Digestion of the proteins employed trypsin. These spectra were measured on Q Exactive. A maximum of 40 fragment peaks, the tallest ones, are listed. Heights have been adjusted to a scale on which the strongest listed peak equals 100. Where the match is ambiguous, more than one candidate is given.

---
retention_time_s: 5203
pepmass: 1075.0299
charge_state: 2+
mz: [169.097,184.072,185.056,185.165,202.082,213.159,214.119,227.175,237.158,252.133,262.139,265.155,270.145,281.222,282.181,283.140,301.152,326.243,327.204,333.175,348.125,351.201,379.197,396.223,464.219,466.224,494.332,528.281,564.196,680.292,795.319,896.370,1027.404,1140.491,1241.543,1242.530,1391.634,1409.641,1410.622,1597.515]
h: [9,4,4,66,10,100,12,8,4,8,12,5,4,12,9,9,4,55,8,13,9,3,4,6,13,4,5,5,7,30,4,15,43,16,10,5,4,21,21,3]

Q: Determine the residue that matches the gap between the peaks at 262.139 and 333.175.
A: gap=71.036; residue=alanine (A); residue mass=71.037

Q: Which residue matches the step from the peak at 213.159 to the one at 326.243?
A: Subtraction gives 113.084, which matches the residue mass of leucine or isoleucine (L/I) (113.084).

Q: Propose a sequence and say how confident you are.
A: VILVNSNPATIMTDSEMADK
Est. probability: 99%

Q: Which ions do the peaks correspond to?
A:
PA internal	169.097
NS-H2O internal	184.072
a2	185.165
NS internal	202.082
b2	213.159
VN internal	214.119
IL internal	227.175
PAT-H2O internal	252.133
y2	262.139
PAT internal	270.145
NPA internal	283.140
VNS internal	301.152
b3	326.243
LVN internal	327.204
y3	333.175
MTD internal	348.125
y4	464.219
y6	680.292
y7	795.319
y8	896.370
y9	1027.404
y10	1140.491
y11	1241.543
y13-H2O	1391.634
y13	1409.641

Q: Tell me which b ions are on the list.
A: b2 and b3.

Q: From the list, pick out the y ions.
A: y2, y3, y4, y6, y7, y8, y9, y10, y11 and y13.